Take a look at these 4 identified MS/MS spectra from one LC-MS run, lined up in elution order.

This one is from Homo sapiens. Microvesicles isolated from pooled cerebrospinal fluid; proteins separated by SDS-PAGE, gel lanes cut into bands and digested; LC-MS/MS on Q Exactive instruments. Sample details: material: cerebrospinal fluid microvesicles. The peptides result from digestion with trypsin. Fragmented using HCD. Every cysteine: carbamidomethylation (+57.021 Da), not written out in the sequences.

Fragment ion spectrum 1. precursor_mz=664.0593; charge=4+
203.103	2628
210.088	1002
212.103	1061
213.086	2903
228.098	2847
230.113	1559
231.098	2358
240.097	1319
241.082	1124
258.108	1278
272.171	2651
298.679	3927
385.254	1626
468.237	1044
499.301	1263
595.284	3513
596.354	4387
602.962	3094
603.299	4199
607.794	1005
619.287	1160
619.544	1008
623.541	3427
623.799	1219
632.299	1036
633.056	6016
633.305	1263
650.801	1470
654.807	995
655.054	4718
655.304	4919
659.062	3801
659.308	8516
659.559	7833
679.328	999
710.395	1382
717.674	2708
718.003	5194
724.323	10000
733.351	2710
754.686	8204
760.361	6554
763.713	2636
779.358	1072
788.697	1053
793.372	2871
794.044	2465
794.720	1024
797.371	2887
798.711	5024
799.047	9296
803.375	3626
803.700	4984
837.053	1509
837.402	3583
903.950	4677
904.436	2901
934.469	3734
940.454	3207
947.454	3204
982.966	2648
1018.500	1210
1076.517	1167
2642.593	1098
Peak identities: 595.284 y4, 724.323 y5, 837.402 y6, 934.469 y7, 903.950 y14(2+), 602.962 y14(3+), 947.454 y15(2+), 982.966 y16(2+), 1018.500 y17(2+), 679.328 y17(3+), 717.674 y18(3+), 760.361 y19(3+), 803.375 y20(3+), 837.053 y21(3+), 228.098 b3-18, 659.559 precursor-18(4+), 212.103 internal AAS-18, 230.113 internal AAS, 258.108 internal DAA, 603.299 y14(3+) iso1, 718.003 y18(3+) iso1
Best hit: GSTEQDAASPEKEKM[+15.9949]NPLEQYER
Posterior probability: 99%
Runners-up: none close
Formula: C109H173N31O44S | Cleavages seen: 12 of 22 | Residues whose order the peaks leave open: G1-S2, P10-N16, Q20-R23

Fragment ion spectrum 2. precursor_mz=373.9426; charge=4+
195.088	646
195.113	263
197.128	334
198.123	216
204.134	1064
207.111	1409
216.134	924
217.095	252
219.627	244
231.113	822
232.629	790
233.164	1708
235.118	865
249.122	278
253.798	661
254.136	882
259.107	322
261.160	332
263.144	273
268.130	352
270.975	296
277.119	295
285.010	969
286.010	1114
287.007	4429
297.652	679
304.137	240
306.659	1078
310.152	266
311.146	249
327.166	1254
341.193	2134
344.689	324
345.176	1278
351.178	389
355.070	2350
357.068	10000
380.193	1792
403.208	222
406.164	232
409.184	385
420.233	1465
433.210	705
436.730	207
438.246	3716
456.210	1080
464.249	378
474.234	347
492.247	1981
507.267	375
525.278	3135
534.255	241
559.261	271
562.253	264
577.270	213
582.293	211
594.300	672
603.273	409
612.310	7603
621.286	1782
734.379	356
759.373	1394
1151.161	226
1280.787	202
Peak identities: 204.134 y2, 341.193 y3, 438.246 y4, 219.627 y4(2+), 525.278 y5, 263.144 y5(2+), 612.310 y6, 306.659 y6(2+), 759.373 y7, 380.193 y7(2+), 253.798 y7(3+), 436.730 y8(2+), 216.134 b2, 345.176 b3, 492.247 b4, 621.286 b5, 311.146 b5(2+), 734.379 b6, 420.233 y4-18, 507.267 y5-18, 254.136 y5-18(2+), 594.300 y6-18, 297.652 y6-18(2+), 198.123 b2-18, 327.166 b3-18, 474.234 b4-18, 603.273 b5-18, 464.249 a4, 195.088 internal HG, 233.164 internal LF-28, 235.118 internal PH, 249.122 internal EF-28, 259.107 internal EF-18, 261.160 internal LF, 277.119 internal EF, 406.164 internal EFQ[+0.9840], 409.184 internal SSPH, 534.255 internal KEFQ[+0.9840]
Best hit: SKEFQ[+0.9840]LFSSPHGK
Posterior probability: 99%
Runners-up: none close
Formula: C68H101N17O21 | Cleavages seen: 10 of 12 | Residues whose order the peaks leave open: S1-K2, G12-K13

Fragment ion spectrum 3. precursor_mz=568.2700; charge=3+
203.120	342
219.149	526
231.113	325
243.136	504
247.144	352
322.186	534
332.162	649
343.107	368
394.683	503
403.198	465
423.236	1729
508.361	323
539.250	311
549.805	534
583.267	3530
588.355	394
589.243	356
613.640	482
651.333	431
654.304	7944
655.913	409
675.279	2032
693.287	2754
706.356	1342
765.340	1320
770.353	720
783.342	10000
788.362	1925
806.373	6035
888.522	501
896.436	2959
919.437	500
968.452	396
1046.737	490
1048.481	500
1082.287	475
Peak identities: 322.186 y2, 423.236 y3, 583.267 y4, 654.304 y5, 783.342 y6, 896.436 y7, 765.340 y6-18, 589.243 b5-18, 243.136 internal LE
Best hit: [+43.0058]-KCSTSSLLEACTFR
Posterior probability: 90%
Runners-up: none close
Formula: C69H115N21O25S2 | Cleavages seen: 6 of 13 | Residues whose order the peaks leave open: K1-L7, F13-R14

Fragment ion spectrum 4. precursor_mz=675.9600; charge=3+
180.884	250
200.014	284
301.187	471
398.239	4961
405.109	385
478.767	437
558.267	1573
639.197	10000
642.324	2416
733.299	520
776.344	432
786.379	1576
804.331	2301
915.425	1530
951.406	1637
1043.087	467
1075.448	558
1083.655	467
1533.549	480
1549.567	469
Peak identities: 301.187 y3, 398.239 y4, 558.267 y5, 786.379 y7, 915.425 y8, 1075.448 y9, 733.299 b7, 804.331 b8, 951.406 b9, 405.109 internal CED
Best hit: CPPGYTGAFCEDLCPPGK
Posterior probability: 90%
Runners-up: none close
Formula: C87H128N22O28S3 | Cleavages seen: 8 of 17 | Residues whose order the peaks leave open: C1-G7, D12-L13, P16-K18